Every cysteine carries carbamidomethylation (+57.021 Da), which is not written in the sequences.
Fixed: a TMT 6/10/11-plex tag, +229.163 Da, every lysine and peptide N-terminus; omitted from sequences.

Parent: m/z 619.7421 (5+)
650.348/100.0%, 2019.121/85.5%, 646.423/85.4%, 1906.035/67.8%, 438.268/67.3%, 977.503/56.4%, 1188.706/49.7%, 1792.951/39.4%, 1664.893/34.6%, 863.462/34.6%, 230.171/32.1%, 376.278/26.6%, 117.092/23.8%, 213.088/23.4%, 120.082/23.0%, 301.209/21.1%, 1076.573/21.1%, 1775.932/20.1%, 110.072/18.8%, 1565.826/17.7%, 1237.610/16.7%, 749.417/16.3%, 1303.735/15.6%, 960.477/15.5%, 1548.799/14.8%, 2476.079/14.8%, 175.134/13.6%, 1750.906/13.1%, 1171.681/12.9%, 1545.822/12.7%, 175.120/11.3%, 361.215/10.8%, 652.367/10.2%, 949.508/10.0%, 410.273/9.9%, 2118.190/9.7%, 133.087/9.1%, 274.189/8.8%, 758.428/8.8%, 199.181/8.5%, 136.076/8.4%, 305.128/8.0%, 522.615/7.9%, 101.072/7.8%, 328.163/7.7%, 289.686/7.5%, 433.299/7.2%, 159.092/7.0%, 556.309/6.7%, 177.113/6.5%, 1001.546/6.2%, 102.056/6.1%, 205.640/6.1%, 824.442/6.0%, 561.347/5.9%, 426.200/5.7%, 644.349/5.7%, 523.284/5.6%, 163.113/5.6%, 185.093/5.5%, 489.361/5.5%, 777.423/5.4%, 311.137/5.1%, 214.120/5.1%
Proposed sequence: AHPDVNNVLLQVFDDGRLTDGKGR (prob. 0.99)
Formula: C129[13C]8H222N38[15N]2O41
Explained intensity: 78%
Backbone bonds with an ion: 15 of 23
Residues the ladder does not order: P3-D4, F13-D14, G16-D20, G21-G23
Fragment matches: Q immonium = 101.072 | H immonium = 110.072 | F immonium = 120.082 | y1 = 175.120 | internal PD-CO = 185.093 | internal PD = 213.088 | internal VN = 214.120 | intact tag = 230.171 | b1 = 301.209 | internal VNN = 328.163 | a2 = 410.273 | internal PDVN = 426.200 | b2 = 438.268 | y12^3 = 522.615 | y4 = 646.423 | b4 = 650.348 | y10^2 = 652.367 | b5 = 749.417 | y13-NH3^2 = 824.442 | b6 = 863.462 | a7 = 949.508 | b7-NH3 = 960.477 | b7 = 977.503 | y16-NH3^2 = 1001.546 | b8 = 1076.573 | y9-NH3 = 1171.681 | y9 = 1188.706 | y10 = 1303.735 | y12-NH3 = 1548.799 | y12 = 1565.826 | y13 = 1664.893 | y14-NH3 = 1775.932 | y14 = 1792.951 | y15 = 1906.035 | y16 = 2019.121 | y17 = 2118.190

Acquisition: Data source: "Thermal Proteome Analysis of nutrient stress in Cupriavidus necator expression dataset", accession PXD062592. Source species: Cupriavidus necator H16. Conditions of this sample: strain: H16; material: cells. Digestion was done with trypsin. Spectra from Q Exactive. Fragments with a clear isotope pattern were recalculated as singly charged ions.